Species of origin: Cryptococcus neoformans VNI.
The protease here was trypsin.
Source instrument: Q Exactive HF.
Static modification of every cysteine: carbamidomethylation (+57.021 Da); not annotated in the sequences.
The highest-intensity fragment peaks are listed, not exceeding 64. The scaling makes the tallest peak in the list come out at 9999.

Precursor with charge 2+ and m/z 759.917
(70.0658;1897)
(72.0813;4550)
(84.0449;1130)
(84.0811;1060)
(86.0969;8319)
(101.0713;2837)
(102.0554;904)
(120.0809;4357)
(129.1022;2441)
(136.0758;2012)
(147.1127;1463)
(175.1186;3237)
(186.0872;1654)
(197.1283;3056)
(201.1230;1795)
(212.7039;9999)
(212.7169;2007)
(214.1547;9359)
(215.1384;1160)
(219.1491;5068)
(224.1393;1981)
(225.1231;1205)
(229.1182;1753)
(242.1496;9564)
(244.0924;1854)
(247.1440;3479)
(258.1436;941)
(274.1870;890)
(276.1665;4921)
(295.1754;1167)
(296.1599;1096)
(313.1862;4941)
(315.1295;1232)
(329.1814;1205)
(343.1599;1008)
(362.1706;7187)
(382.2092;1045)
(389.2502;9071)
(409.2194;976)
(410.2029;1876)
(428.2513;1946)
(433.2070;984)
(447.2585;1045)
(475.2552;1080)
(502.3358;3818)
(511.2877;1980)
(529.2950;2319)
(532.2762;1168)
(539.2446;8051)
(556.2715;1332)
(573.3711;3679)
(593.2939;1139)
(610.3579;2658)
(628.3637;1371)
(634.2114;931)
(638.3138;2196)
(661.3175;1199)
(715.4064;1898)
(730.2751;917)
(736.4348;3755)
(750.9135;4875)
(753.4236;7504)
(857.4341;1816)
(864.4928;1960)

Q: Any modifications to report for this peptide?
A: Modifications to report: none.

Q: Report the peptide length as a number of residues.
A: 13 residues long.

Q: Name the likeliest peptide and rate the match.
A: QLANEVQYAIITR
Reliability: 99%

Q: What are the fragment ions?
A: immonium V at 72.0813; immonium E-H2O at 84.0449; immonium L/I at 86.0969; a1 at 101.0713; immonium E at 102.0554; immonium Y at 136.0758; y1 at 175.1186; internal AN at 186.0872; internal IT-H2O at 197.1283; internal EV-CO at 201.1230; a2 at 214.1547; internal IT at 215.1384; b2-H2O at 224.1393; b2-NH3 at 225.1231; internal EV at 229.1182; b2 at 242.1496; internal NE at 244.0924; y2 at 276.1665; b3-H2O at 295.1754; b3-NH3 at 296.1599; b3 at 313.1862; internal ANE at 315.1295; internal NEV at 343.1599; y3 at 389.2502; b4-H2O at 409.2194; b4-NH3 at 410.2029; y4 at 502.3358; b5-NH3 at 539.2446; b5 at 556.2715; y5 at 573.3711; b6-NH3 at 638.3138; y6 at 736.4348; precursor-H2O 2+ at 750.9135; y7 at 864.4928

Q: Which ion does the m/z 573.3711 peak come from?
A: m/z 573.3711 represents y5, namely the last 5 residues (AIITR), charge 1+.

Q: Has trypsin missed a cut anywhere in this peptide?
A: No.